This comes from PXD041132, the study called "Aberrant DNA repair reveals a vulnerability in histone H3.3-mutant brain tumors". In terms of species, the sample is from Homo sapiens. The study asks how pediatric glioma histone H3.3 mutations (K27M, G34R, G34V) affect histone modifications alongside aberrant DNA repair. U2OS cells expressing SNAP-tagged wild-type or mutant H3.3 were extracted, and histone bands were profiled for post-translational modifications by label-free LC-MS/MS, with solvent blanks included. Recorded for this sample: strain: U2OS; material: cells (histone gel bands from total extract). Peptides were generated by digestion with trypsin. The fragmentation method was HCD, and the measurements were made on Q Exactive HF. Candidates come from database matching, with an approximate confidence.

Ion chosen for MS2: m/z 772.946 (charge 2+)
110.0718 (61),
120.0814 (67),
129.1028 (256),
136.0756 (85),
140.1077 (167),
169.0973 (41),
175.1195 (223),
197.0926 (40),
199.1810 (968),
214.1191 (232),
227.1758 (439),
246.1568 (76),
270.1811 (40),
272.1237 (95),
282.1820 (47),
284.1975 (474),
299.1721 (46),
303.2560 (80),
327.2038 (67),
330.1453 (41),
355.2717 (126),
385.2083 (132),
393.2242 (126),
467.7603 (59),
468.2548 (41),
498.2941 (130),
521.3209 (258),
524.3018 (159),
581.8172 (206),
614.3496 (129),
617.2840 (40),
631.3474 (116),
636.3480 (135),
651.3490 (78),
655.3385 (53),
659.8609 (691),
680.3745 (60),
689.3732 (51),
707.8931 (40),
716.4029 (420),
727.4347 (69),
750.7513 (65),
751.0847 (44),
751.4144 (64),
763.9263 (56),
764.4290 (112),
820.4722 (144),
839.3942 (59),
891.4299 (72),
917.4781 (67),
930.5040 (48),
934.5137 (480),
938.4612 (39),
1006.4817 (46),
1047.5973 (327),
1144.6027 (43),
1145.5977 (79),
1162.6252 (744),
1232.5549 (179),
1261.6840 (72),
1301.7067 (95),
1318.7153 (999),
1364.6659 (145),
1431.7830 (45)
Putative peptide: IIGVDINK(+56.03)DKFAR
Est. probability: 90%
Mods: propionylation on K8
Molecular formula: C70H117N19O20
Intensity explained: 75%
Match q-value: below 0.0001
From protein: Alcohol dehydrogenase class-3 (ADH5, P11766)
Organism: Homo sapiens
Precursor neutral mass: 1543.877 Da
Ion assignments: {"y1": 175.1195, "y2": 246.1568, "y3": 393.2242, "y4": 521.3209, "y5": 636.3480, "y6": 820.4722, "y7": 934.5137, "y7^2+": 467.7603, "y8": 1047.5973, "y8^2+": 524.3018, "y9": 1162.6252, "y9^2+": 581.8172, "y10": 1261.6840, "y10^2+": 631.3474, "y11": 1318.7153, "y11^2+": 659.8609, "y12^2+": 716.4029, "b2": 227.1758, "b3": 284.1975, "b5": 498.2941, "y7-NH3": 917.4781, "y9-NH3": 1145.5977, "y11-NH3^2+": 651.3490, "y12-NH3^2+": 707.8931, "a2": 199.1810, "precursor-NH3^2+": 764.4290, "int(IGV)": 270.1811, "int(GVD)": 272.1237, "int(NK(+56.03))": 299.1721, "int(IGVD)": 385.2083, "immonium F": 120.0814}